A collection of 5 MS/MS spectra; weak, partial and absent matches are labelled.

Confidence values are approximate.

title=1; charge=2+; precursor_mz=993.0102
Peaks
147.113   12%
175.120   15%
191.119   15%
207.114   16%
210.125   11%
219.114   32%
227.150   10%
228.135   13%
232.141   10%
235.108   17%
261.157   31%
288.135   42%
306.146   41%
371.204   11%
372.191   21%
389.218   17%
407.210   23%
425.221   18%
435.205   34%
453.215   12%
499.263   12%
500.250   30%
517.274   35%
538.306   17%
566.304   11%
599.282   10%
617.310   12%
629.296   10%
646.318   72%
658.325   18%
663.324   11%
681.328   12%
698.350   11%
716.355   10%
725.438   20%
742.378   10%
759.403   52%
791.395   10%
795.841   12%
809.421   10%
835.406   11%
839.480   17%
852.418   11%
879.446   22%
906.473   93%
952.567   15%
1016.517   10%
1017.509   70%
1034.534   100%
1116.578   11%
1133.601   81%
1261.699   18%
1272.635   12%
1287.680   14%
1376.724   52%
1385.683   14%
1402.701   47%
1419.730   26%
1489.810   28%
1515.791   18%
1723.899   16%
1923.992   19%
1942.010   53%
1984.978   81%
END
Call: FASFIDK(+43.01)VQFLEQQNK, 90%
Molecular formula: C91H137N23O27
Theoretical neutral mass: 1984.0054 Da
Cleavages seen: 14 of 15
Peak assignments:
147.11,y_1
261.16,y_2
389.22,y_3
517.27,y_4
646.32,y_5
759.40,y_6
906.47,y_7
1034.53,y_8
1133.60,y_9
1419.73,y_11
219.11,b_2
306.15,b_3
453.22,b_4
566.30,b_5
681.33,b_6
371.20,y_3-H2O
372.19,y_3-NH3
499.26,y_4-H2O
500.25,y_4-NH3
629.30,y_5-NH3
742.38,y_6-NH3
1016.52,y_8-H2O
1017.51,y_8-NH3
1116.58,y_9-NH3
1287.68,y_10-NH3
1402.70,y_11-NH3
1515.79,y_12-NH3
288.14,b_3-H2O
435.21,b_4-H2O
835.41,b_7-NH3
191.12,a_2
425.22,a_4
538.31,a_5
207.11,internal SF-CO
228.14,internal VQ
235.11,internal SF

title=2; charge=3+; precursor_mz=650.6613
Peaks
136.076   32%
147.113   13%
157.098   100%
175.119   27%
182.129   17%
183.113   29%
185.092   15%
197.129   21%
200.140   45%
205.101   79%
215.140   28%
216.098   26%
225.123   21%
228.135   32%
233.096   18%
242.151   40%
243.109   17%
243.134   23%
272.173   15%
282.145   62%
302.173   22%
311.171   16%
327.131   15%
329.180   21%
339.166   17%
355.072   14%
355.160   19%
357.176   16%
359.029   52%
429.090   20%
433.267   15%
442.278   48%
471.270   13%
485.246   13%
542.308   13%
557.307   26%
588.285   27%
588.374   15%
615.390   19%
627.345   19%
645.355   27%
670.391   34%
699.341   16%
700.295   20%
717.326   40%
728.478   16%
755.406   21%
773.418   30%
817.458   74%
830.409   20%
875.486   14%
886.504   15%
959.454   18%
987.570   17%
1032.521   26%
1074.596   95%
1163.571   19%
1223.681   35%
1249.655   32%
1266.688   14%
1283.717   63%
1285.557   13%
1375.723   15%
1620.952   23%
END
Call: TMQNLEIELQSQLSM(+57.02)K, 35%
Peak assignments:
147.11,y_1
233.10,b_2
588.29,b_5
717.33,b_6
830.41,b_7
959.45,b_8
700.30,b_6-NH3
205.10,a_2

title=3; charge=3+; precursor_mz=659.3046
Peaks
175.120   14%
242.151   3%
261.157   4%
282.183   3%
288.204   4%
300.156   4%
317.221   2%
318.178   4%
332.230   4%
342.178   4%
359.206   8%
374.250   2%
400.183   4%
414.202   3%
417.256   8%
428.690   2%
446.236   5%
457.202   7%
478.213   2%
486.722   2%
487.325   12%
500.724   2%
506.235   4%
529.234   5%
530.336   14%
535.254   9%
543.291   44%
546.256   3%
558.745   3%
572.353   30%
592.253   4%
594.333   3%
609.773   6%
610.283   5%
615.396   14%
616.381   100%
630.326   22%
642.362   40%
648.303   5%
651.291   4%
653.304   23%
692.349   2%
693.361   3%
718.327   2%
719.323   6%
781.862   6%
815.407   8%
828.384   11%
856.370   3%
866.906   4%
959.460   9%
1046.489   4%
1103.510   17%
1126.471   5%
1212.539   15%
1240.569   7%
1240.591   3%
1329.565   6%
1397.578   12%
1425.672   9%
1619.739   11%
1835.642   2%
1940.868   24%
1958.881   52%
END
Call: QS(+27.99)LGHGQHGSGSGQSPSPSR, 65%; (+27.99)-QSLGHGQHGSGSGQSPSPSR, 20%
Positional isomers that this scan does not fully resolve.
Organism: Homo sapiens
Peak assignments (best match):
175.12,y_1
359.21,y_3
446.24,y_4
543.29,y_5
630.33,y_6
815.41,y_8
959.46,y_10
1046.49,y_11
1103.51,y_12
1240.57,y_13
1425.67,y_15
781.86,y_16++
1619.74,y_17
866.91,y_18++
414.20,b_4
609.77,b_13++
342.18,y_3-NH3
718.33,b_7-H2O
719.32,b_7-NH3
856.37,b_8-NH3
428.69,b_8-NH3++
457.20,b_9-NH3++
500.72,b_10-NH3++
529.23,b_11-NH3++
1329.57,b_14-NH3
653.30,parent-H2O+++
400.18,internal QSPS

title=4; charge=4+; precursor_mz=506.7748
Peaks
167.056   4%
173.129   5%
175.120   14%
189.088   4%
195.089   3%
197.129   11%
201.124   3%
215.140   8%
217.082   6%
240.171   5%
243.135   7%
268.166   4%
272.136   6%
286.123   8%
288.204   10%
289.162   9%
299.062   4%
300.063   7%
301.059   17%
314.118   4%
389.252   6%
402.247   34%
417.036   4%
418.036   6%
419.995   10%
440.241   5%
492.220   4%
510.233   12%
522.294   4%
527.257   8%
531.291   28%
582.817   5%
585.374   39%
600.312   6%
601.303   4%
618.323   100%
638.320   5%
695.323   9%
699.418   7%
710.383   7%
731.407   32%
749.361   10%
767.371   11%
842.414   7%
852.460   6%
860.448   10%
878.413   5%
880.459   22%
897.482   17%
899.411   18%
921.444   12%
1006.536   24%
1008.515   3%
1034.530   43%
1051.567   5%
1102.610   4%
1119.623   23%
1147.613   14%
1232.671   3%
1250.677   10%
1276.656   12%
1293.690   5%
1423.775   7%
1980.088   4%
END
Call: HGDSLKEIK(+43.01)IEISELNR, 90%
Molecular formula: C86H146N26O30
Theoretical neutral mass: 2023.0698 Da
Cleavages seen: 13 of 16
Organism: Homo sapiens
Peak assignments:
175.12,y_1
289.16,y_2
402.25,y_3
531.29,y_4
618.32,y_5
731.41,y_6
860.45,y_7
195.09,b_2
510.23,b_5
638.32,b_6
767.37,b_7
880.46,b_8
1051.57,b_9
582.82,b_10++
1293.69,b_11
272.14,y_2-NH3
600.31,y_5-H2O
601.30,y_5-NH3
492.22,b_5-H2O
749.36,b_7-H2O
1034.53,b_9-NH3
1147.61,b_10-NH3
1276.66,b_11-NH3
852.46,a_8
173.13,internal SL-CO
189.09,internal SE-CO
201.12,internal SL
215.14,internal EI-CO
217.08,internal SE
243.14,internal EI

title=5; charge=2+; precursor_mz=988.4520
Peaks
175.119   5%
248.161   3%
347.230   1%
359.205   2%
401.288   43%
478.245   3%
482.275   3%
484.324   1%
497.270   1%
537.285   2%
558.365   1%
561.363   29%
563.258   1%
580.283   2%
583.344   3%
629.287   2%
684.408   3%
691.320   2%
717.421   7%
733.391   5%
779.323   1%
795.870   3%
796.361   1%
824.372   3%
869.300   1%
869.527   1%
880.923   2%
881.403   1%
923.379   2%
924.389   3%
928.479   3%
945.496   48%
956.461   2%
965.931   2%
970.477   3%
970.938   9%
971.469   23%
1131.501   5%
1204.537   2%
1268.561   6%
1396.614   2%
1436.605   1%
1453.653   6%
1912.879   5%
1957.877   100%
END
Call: QSLGHGQHGS(+27.99)GSGQSPSPSR, 10%; QSLGHGQHGSGS(+27.99)GQSPSPSR, 10%; QSLGHGQHGSGSGQS(+27.99)PSPSR, 10%; QSLGHGQHGSGSGQSPS(+27.99)PSR, 10%
Positional isomers that this scan does not fully resolve.
Peak assignments (best match):
175.12,y_1
359.21,y_3
1131.50,y_12
1268.56,y_13
1396.61,y_14
1453.65,y_15
824.37,y_17++
580.28,b_6
1436.61,y_15-NH3
563.26,b_6-NH3
691.32,b_7-NH3

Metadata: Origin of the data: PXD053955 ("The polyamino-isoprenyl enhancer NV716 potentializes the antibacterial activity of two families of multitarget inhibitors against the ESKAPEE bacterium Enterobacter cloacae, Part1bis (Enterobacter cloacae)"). Biological source: Enterobacter cloacae. Digestion enzyme: trypsin. Acquisition was done on Q Exactive Plus. Fragment m/z values are singly charged equivalents where a charge could be assigned, and as recorded otherwise.